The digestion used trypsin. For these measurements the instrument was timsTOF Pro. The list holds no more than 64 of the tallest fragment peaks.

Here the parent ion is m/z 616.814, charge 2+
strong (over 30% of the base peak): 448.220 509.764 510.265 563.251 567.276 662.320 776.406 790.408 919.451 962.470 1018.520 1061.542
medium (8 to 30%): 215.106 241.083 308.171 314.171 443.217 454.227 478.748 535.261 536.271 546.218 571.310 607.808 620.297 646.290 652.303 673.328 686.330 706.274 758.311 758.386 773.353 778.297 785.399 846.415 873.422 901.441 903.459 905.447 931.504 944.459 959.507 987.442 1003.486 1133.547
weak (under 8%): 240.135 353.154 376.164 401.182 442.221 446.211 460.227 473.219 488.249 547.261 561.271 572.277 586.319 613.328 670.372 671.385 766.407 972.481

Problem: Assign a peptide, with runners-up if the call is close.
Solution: VDVEKVDWDK
Confidence: 99%
Alternative assignments: nothing close

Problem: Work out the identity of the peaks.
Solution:
y3: 448.22
y4: 563.25
y5: 662.32
y6: 790.41
y7: 919.45
y7++: 460.23
y8: 1018.52
y8++: 509.76
y9: 1133.55
y9++: 567.28
b2: 215.11
b3: 314.17
b4: 443.22
b5: 571.31
b6: 670.37
b7: 785.40
y4-NH3: 546.22
y7-H2O: 901.44
parent-H2O++: 607.81
int VDW: 401.18
y8++ iso1: 510.27

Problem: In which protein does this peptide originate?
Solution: Glycogen phosphorylase, brain form (PYGB, P11216), residues 355 to 364.